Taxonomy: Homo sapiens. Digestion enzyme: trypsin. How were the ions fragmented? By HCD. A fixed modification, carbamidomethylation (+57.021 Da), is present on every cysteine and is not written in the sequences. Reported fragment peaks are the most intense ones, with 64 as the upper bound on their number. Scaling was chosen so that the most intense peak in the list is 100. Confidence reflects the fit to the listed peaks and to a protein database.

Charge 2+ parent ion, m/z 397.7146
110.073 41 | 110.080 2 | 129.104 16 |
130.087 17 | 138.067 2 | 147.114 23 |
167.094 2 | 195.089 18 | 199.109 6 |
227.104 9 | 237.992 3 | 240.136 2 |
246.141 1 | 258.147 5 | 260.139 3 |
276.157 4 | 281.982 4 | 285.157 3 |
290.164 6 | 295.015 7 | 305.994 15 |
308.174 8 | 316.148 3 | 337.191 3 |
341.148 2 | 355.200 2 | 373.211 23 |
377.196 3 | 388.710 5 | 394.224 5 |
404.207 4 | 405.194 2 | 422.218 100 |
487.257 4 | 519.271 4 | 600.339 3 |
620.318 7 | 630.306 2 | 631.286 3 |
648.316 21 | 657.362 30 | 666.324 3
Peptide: HGLNPEK
Est. probability: 99%
Modifications: none
Mass error: +8.0 ppm
From protein: Aminopeptidase O (AOPEP, Q8N6M6)
Protein positions: 573-579
Species: Homo sapiens
Precursor neutral mass: 793.415 Da
Order taken from the database: none
Annotation: 110.073 Imm-H, 129.104 y1-H2O, 130.087 y1-NH3, 147.114 y1, 167.094 a2, 195.089 b2, 199.109 internal-PE-CO, 227.104 internal-PE, 258.147 y2-H2O, 260.139 b5^2, 276.157 y2, 285.157 internal-GLN, 290.164 b3-H2O, 308.174 b3, 316.148 b6-NH3^2, 341.148 internal-NPE, 355.200 y3-H2O, 373.211 y3, 388.710 prec-H2O^2, 394.224 a4, 404.207 b4-H2O, 405.194 b4-NH3, 422.218 b4, 487.257 y4, 519.271 b5, 600.339 y5, 620.318 a6, 630.306 b6-H2O, 631.286 b6-NH3, 648.316 b6, 657.362 y6